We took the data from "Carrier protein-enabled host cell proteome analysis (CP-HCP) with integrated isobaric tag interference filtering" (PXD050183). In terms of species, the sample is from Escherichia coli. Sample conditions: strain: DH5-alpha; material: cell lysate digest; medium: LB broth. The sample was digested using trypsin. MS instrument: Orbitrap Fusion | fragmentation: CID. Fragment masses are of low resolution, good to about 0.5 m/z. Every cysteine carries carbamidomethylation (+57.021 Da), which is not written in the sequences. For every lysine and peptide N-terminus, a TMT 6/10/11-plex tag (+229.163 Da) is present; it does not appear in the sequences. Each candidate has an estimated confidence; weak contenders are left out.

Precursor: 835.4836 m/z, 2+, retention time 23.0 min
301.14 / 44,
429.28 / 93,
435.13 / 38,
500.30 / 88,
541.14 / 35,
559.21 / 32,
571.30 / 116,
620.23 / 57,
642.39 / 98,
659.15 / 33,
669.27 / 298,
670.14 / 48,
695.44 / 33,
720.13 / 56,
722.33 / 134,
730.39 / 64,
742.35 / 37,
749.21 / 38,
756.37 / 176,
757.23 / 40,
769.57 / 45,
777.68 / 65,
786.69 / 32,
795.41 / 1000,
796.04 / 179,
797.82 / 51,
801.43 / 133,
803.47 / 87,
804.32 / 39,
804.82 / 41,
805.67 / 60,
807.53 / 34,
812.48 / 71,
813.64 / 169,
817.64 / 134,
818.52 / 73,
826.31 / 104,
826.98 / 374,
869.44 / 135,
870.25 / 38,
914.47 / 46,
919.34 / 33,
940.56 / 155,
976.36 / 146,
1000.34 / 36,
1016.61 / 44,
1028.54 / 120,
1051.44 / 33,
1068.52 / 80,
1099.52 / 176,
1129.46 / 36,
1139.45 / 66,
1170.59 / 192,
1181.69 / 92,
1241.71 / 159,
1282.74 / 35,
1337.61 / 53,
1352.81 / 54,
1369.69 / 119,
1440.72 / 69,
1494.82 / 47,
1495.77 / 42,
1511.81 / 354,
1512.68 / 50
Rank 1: AQAAANIAQLTVNR (confident, 99%)
PTMs: only the fixed ones | Elemental formula: C68[13C]4H125N22[15N]O22 | Precursor error: +3.1 ppm | Bonds covered: 12 of 13 | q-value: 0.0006 | Protein: Multidrug efflux pump subunit AcrA (acrA, P0AE07) | Residues: 115-128 | Residues whose order the peaks leave open: V12-N13
Interpreted peaks:
730.39  y(6)
801.43  y(7) +A
914.47  y(8) +I
1028.54  y(9) +N
1099.52  y(10) +A
1170.59  y(11) +A
1241.71  y(12) +A
1369.69  y(13) +Q
301.14  b(1) +A
429.28  b(2) +Q
500.30  b(3) +A
571.30  b(4) +A
642.39  b(5) +A
756.37  b(6) +N
869.44  b(7) +I
940.56  b(8) +A
1068.52  b(9) +Q
1181.69  b(10) +L
1282.74  b(11) +T
1495.77  b(13) +VN
826.31  precursor-18(2+)
757.23  b(6) M+1
870.25  b(7) M+1